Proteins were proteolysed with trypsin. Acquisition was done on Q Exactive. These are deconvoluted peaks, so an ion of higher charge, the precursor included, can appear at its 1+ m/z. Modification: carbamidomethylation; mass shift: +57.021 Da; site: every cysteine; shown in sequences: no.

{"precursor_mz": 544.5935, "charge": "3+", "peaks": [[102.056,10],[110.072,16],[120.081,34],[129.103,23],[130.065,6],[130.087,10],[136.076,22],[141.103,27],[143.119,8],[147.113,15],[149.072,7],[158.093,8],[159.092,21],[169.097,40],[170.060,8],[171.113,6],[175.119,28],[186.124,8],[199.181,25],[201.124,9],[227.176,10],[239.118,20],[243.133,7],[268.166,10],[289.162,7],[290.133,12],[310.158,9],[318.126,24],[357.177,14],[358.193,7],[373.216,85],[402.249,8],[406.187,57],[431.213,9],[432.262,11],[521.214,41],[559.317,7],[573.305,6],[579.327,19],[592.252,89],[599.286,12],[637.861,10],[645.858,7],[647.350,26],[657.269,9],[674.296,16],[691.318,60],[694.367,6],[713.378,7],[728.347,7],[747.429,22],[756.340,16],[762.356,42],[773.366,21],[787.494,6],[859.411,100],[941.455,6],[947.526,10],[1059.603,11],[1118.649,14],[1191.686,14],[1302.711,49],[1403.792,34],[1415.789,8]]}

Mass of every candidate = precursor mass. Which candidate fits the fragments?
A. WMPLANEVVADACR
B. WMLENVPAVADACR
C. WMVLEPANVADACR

Choice B (WMLENVPAVADACR). A count of matched b and y ions gives 7 for A, 12 for B and 7 for C.

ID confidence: 0.99
Peaks accounted for:
y1+	175.12
y3+	406.19
y4+	521.21
y5+	592.25
y6+	691.32
y7+	762.36
y8+	859.41
b2+	318.13
b3+	431.21
b5+	674.30
b6+	773.37
b8+	941.46
y1-NH3+	158.09
b5-NH3+	657.27
b6-NH3+	756.34
a2+	290.13
internal PA-CO	141.10
internal AV-CO	143.12
internal PA	169.10
internal AV	171.11
internal LE	243.13
internal VPA	268.17
internal LEN	357.18
imm(E)	102.06
imm(W)	159.09